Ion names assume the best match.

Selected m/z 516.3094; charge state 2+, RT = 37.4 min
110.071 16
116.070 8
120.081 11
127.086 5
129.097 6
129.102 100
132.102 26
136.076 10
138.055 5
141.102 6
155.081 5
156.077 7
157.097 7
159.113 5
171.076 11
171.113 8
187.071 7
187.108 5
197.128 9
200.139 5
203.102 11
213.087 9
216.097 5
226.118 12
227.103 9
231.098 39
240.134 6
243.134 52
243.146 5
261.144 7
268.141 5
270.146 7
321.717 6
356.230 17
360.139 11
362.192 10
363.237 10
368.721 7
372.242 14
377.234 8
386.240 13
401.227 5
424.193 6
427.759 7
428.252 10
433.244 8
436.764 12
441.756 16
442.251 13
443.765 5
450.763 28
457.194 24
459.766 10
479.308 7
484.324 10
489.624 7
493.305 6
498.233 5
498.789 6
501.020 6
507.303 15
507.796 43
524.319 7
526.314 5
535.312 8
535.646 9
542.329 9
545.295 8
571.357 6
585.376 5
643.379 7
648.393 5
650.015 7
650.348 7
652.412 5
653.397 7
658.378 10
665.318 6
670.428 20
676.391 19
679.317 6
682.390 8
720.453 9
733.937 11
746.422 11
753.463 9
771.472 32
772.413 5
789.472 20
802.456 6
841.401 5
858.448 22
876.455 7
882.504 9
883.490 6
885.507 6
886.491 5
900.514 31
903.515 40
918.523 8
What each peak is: 132.102 y1, 159.113 internal SV-CO, 187.108 internal SV, 203.102 internal TE-CO, 213.087 internal TE-H2O, 226.118 b2-NH3, 231.098 internal TE, 243.134 y2-H2O, 243.146 b2, 261.144 y2, 356.230 b3, 362.192 y3, 377.234 b7-H2O^2, 386.240 b7^2, 441.756 b8-H2O^2, 442.251 b8-NH3^2, 450.763 b8^2, 484.324 b4, 507.303 p-H2O^2, 507.796 p-NH3^2, 571.357 b5, 652.412 b6-H2O, 653.397 b6-NH3, 658.378 y6-H2O, 670.428 b6, 676.391 y6, 753.463 b7-H2O, 771.472 b7, 789.472 y7, 882.504 b8-H2O, 883.490 b8-NH3, 885.507 y8-H2O, 886.491 y8-NH3, 900.514 b8, 903.515 y8
Ranked matches:
#1 KNIKSVTEL | 0.99
PTMs: none
Mass error: +1.9 ppm
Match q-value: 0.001
Observed mass: 1030.604 Da
Residues whose order the peaks leave open: none

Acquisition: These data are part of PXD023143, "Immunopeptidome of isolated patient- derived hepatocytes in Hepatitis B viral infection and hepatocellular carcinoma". The sample derives from Homo sapiens. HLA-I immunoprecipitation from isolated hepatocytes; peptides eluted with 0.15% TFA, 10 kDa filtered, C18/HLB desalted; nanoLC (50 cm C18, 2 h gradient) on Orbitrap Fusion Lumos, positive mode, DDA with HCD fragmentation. The sample: extract: HLA-I bound peptides (immunoprecipitation). Prep note: protease digestion skipped. Instrument: Orbitrap Fusion Lumos; fragmentation: HCD.